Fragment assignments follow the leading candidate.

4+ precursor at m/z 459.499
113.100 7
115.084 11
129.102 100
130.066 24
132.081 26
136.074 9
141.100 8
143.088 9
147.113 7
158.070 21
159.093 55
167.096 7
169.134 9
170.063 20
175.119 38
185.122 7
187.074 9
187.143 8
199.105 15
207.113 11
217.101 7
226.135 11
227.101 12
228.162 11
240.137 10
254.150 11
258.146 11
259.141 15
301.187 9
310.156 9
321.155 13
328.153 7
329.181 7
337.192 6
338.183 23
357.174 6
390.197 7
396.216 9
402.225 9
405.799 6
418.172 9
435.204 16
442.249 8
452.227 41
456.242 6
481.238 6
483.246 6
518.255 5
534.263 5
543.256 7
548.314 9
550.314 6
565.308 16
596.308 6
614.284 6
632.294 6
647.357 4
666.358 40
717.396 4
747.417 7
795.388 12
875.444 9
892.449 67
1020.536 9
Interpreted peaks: 175.119 [y1 +R]; 338.183 [y2 +Y]; 452.227 [y3 +N]; 565.308 [y4 +I]; 666.358 [y5 +T]; 795.388 [y6 +E]; 892.449 [y7 +P]; 1020.536 [y8 +K]; 717.396 [y12^2]; 550.314 [y14^3 +SK]; 321.155 [y2-NH3]; 435.204 [y3-NH3]; 328.153 [internal-PET]; 329.181 [internal-TIN]; 456.242 [internal-KPET]; 136.074 [imm. Y]; 159.093 [imm. W]
ID: WSKGEVKKPETINYR
Chance of being right: 0.99
Calculated monoisotopic mass: 1833.9737 Da | Neutral mass: 1833.967 Da

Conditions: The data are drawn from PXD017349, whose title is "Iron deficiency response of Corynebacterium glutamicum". Sample organism: Corynebacterium glutamicum ATCC 13032. Conditions of this sample: strain: ATCC 13032; genotype: wild type; material: cells; medium: glucose minimal medium; time: late exponential phase; treatment: regular iron; dose: 36 µM iron. The digestion used trypsin. Instrument of acquisition: TripleTOF 6600.